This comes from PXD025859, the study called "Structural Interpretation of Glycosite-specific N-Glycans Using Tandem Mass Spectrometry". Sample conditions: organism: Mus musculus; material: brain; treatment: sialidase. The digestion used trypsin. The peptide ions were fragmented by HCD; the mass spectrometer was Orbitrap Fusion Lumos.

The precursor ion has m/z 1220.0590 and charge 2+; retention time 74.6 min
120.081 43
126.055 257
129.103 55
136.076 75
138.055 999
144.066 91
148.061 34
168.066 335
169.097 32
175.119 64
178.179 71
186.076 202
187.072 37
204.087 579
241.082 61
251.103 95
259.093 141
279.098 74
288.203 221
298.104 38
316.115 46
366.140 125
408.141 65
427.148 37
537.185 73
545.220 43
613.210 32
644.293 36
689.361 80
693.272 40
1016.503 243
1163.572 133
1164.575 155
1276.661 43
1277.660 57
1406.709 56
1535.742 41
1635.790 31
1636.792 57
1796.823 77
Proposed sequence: VDSDNLC(cam)TEEIFPTEGAGTDLR - 90%
Modifications: carbamidomethylation on C7; Formula: C101H159N27O41S; Theoretical neutral mass: 2438.0907 Da; Error: +5.2 ppm; Intensity explained: 23%; Backbone bonds with an ion: 8 of 21; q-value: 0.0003; Protein's organism: Mus musculus; Measured neutral mass: 2438.103 Da; Residues whose order the peaks leave open: V1-L6, T8-E10, P13-E15, G16-D20
Peak identities: y1 at 175.12; y2 at 288.20; y7 at 689.36; y10 at 1016.50; y11 at 1163.57; y12 at 1276.66; y15 at 1635.79; b6 at 644.29; F immonium at 120.08; y11 13C at 1164.58; y12 13C at 1277.66; y15 13C at 1636.79